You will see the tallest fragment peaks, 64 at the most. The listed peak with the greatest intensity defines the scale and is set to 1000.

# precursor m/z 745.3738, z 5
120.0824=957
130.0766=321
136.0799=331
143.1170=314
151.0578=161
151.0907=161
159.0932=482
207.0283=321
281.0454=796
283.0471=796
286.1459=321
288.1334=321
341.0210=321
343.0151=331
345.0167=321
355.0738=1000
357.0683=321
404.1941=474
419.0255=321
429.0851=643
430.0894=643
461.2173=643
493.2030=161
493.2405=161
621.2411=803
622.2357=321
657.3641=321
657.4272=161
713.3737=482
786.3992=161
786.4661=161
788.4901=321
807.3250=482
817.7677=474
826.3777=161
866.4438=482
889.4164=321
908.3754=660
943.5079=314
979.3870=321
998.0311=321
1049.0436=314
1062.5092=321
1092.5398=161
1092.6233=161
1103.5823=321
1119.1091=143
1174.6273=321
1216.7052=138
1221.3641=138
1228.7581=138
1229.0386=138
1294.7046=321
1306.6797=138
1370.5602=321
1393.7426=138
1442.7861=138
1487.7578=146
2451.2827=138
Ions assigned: y3 +PC[+57.0215]K (404.1941) | y4 +G (461.2173) | y5 +C[+57.0215] (621.2411) | y6 +W (807.3250) | y7 +T (908.3754) | b10 (1103.5823) | b11 +A (1174.6273) | b14 +EAL (1487.7578) | b24(3+) (866.4438) | y11-H2O (1370.5602) | a2 (143.1170) | immonium F (120.0824) | immonium W (159.0932)
First choice: VAAIQSKEEFAEALKHDGLVVVDFFATWC[+57.0215]GPC[+57.0215]K
Assignment confidence: 0.90
Precursor error: +1.4 ppm | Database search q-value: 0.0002 | Stretches of unproven order: V1-F10, E12-L14, K15-F24, F25-A26, P31-K33

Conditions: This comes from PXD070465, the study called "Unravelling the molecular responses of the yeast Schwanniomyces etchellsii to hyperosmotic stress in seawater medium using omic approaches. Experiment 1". Sample details: organism: Schwanniomyces etchellsii; strain: CECT 11406; material: yeast cells. Digested with trypsin. Spectra from TripleTOF 6600+.